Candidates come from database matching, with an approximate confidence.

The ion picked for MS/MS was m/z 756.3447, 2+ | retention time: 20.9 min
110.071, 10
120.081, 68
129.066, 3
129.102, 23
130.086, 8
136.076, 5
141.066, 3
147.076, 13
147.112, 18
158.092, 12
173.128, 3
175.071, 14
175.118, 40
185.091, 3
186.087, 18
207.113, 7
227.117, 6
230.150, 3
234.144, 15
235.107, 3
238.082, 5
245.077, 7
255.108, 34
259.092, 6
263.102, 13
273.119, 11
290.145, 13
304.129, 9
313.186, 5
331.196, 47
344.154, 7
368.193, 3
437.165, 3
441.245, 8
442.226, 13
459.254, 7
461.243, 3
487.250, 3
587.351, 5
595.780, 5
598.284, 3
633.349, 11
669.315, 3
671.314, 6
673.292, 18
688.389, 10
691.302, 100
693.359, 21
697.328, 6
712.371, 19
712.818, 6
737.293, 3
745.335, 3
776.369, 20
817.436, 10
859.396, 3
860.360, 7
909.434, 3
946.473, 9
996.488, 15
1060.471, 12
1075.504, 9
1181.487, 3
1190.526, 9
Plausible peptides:
1) SSFDEEETKQPSK | near certain, 99%
Intensity explained: 38%
Bonds covered: 12 of 12
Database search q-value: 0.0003
Species: Saccharomyces cerevisiae
Precursor neutral mass: 1510.675 Da
Residues whose order the peaks leave open: none
Fragment ions: 120.081 imm F, 129.102 y1-H2O, 130.086 y1-NH3, 147.076 a2, 147.112 y1, 175.071 b2, 234.144 y2, 304.129 b3-H2O, 313.186 y3-H2O, 331.196 y3, 437.165 b4, 441.245 y4-H2O, 442.226 y4-NH3, 459.254 y4, 487.250 internal-ETKQ, 587.351 y5, 595.780 y10++, 669.315 y11++, 688.389 y6, 712.818 y12++, 817.436 y7, 946.473 y8, 1181.487 b10

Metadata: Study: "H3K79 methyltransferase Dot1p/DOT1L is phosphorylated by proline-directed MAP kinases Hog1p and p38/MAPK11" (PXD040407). The sample originates from Saccharomyces cerevisiae. The protease here was trypsin. Mass spectrometer used: Q Exactive HF.